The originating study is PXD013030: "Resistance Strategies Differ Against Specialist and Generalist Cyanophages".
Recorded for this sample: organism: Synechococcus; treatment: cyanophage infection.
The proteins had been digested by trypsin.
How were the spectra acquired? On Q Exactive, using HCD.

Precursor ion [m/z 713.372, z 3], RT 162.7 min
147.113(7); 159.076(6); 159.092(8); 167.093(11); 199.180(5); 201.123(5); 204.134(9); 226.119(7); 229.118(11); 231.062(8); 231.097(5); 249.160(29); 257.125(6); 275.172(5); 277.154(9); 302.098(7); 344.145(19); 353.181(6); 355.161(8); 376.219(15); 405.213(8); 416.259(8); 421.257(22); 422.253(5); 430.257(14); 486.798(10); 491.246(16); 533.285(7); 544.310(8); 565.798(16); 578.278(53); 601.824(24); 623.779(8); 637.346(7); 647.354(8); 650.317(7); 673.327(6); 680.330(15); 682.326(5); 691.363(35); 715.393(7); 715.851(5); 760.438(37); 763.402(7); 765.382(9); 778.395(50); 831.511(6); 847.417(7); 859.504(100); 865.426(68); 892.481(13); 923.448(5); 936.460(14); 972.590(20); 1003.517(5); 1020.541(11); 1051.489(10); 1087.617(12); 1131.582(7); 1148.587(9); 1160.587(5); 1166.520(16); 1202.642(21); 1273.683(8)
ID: LLH(+57.02)PELVIDDASSLSDTQK
Certainty: 60%
Next best: (+57.02)-LLHPELVIDDASSLSDTQK (prob. 10%)
The fragments leave the site open.
Explained peaks (top candidate):
147.113  y1+
159.076  int(AS)
199.180  a2+
201.123  int(SL)
229.118  int(ID)
231.062  int(DD)
275.172  y2+
302.098  int(DDA)
344.145  int(IDD)
376.219  y3+
421.257  b3+
430.257  b7++
486.798  b8++
491.246  y4+
544.310  b9++
578.278  y5+
601.824  b10++
637.346  b11++
647.354  b5+
691.363  y6+
760.438  b6+
778.395  y7+
831.511  a7+
847.417  y8-H2O+
859.504  b7+
865.426  y8+
936.460  y9+
972.590  b8+
1051.489  y10+
1087.617  b9+
1166.520  y11+
1202.642  b10+
1273.683  b11+